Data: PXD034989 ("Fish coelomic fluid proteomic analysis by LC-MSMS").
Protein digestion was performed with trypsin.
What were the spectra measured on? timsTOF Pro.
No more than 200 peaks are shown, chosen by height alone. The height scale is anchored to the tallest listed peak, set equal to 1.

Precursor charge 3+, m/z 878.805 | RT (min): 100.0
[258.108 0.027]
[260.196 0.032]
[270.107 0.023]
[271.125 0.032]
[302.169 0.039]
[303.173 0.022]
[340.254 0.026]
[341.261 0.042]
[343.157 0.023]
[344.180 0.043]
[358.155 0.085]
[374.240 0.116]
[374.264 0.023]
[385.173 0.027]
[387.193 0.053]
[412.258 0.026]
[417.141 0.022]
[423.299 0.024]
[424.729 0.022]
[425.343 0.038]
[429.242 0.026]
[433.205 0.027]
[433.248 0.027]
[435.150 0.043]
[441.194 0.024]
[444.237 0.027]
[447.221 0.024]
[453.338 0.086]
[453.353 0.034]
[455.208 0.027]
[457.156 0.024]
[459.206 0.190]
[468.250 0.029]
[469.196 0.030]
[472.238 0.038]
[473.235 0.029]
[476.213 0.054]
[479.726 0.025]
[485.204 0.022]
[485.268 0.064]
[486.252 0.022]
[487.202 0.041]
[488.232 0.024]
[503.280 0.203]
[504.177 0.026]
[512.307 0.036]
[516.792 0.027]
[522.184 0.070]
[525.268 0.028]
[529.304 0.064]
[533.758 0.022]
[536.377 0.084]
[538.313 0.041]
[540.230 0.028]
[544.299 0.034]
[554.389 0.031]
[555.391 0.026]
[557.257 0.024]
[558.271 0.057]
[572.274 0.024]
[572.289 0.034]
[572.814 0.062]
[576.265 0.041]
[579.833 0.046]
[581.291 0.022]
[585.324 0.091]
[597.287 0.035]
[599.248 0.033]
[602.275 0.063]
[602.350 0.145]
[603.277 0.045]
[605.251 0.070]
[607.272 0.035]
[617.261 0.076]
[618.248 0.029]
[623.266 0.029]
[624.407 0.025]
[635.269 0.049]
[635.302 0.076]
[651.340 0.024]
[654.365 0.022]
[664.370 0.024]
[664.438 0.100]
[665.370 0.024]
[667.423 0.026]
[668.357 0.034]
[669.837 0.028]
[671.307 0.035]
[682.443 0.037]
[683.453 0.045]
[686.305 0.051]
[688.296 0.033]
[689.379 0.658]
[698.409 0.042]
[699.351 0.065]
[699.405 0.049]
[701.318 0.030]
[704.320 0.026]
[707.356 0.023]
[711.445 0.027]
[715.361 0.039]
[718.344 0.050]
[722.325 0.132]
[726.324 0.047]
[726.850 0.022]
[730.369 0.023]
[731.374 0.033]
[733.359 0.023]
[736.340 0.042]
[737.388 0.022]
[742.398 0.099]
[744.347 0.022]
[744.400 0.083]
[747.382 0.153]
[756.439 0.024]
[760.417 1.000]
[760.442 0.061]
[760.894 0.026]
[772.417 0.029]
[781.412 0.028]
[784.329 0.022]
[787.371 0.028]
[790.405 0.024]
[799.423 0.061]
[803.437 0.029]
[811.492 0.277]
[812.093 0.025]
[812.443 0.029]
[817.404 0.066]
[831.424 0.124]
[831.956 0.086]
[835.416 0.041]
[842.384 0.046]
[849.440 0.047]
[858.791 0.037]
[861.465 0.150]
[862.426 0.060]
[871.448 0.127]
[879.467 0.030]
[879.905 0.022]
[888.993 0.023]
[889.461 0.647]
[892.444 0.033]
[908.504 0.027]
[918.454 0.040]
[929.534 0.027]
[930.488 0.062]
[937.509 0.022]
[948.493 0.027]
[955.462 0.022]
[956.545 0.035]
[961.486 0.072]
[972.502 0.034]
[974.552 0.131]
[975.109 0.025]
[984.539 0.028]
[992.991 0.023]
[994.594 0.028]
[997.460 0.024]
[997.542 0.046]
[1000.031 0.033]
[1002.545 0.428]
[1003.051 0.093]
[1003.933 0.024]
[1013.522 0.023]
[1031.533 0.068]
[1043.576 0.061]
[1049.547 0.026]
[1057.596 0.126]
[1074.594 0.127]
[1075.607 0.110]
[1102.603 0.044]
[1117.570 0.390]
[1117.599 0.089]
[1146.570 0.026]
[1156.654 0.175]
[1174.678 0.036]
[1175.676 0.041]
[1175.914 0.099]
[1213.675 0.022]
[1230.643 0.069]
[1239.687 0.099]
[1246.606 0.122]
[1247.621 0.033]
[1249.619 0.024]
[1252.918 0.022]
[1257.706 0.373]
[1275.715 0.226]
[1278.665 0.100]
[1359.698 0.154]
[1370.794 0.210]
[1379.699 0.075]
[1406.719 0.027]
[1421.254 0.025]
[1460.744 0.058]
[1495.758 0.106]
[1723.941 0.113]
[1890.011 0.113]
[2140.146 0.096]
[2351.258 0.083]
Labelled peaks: 260.20 (y2) | 374.24 (y3) | 503.28 (y4) | 602.35 (y5) | 689.38 (y6) | 760.42 (y7) | 889.46 (y8) | 1002.55 (y9) | 1117.57 (y10) | 1246.61 (y11) | 1359.70 (y12) | 1460.74 (y13) | 340.25 (b3) | 453.34 (b4) | 554.39 (b5) | 682.44 (b6) | 811.49 (b7) | 974.55 (b8) | 1174.68 (b10) | 1275.72 (b11) | 485.27 (y4-H2O) | 486.25 (y4-NH3) | 585.32 (y5-NH3) | 742.40 (y7-H2O) | 871.45 (y8-H2O) | 984.54 (y9-H2O) | 536.38 (b5-H2O) | 664.44 (b6-H2O) | 956.55 (b8-H2O) | 1057.60 (b9-H2O) | 1156.65 (b10-H2O) | 1257.71 (b11-H2O) | 1370.79 (b12-H2O) | 258.11 (internal QE) | 302.17 (internal TVT) | 344.18 (internal TLE) | 459.21 (internal TLED) | 472.24 (internal LTQE) | 487.20 (internal EDLE) | 1175.68 (b10 isotope)
Best match: LIILTQEYTVTLEDLEASVENLK
Estimated probability: 99%
Modified residues: none
Calculated monoisotopic mass: 2633.4051 Da
Matched intensity: 49%
Bond coverage: 18 of 22
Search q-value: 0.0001
Neutral mass: 2633.393 Da